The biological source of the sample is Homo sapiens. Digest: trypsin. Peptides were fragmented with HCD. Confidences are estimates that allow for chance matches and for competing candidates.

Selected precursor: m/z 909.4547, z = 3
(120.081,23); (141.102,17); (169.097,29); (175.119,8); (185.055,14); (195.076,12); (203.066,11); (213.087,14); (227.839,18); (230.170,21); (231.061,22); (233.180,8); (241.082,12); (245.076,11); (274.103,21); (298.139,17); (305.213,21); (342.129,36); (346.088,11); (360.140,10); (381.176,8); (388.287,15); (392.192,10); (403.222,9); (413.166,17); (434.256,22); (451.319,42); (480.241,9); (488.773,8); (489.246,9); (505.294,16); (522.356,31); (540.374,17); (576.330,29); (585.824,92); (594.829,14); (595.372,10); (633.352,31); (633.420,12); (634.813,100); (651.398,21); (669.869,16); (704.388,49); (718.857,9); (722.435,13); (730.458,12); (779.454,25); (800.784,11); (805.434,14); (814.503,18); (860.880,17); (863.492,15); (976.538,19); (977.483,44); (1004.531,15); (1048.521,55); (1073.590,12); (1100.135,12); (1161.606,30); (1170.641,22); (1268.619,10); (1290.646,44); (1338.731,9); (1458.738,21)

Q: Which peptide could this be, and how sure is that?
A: (+304.21)-EAAGATGDAIEPAPPS(+79.97)QGAEAK(+304.21), 0.99

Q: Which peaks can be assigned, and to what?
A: 634.81 [y9^2], 585.82 [y9-98^2], 1048.52 [b9], 704.39 [b5], 977.48 [b8], 1290.65 [b11], 451.32 [y1], 633.35 [b4], 522.36 [y2], 1161.61 [b10], 576.33 [b3], 169.10 [int(PA)], 779.45 [y5], 434.26 [b1], 1170.64 [y9-98], 651.40 [y3], 305.21 [intact tag], 274.10 [int(TGD)], 1458.74 [b13], 976.54 [y7-98], 141.10 [int(PA-28)], 298.14 [int(EPA)], 669.87 [y11-98^2], 505.29 [b2], 805.43 [b6], 722.44 [y4], 1073.59 [y8-98], 1268.62 [y9], 1338.73 [y11-98], 718.86 [y11^2], 488.77 [y7-98^2]

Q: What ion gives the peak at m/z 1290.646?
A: For m/z 1290.646, the assignment is b11: the first 11 residues (EAAGATGDAIE), charge 1+.

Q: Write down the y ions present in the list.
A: y1, y2, y3, y4, y5, y9 and y11.